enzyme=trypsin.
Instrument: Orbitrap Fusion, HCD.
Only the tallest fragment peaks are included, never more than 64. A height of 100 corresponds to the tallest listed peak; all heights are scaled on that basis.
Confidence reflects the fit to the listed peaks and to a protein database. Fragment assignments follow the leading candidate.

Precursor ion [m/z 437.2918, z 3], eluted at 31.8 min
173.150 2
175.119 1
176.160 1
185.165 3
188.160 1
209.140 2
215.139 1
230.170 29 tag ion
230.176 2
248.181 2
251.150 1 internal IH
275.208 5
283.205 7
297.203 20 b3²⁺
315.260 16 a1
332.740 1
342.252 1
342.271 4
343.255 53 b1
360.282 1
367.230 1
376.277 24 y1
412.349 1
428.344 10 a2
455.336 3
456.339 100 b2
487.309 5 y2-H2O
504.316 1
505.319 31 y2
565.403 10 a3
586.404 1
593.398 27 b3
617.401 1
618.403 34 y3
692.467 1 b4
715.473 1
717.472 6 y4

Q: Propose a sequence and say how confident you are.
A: (tmt)-IIHVLEK(tmt) [0.99]

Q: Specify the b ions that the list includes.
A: b1, b2, b3 and b4.

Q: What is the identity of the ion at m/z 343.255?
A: m/z 343.255 is b1: the first residue (I), charge 1+.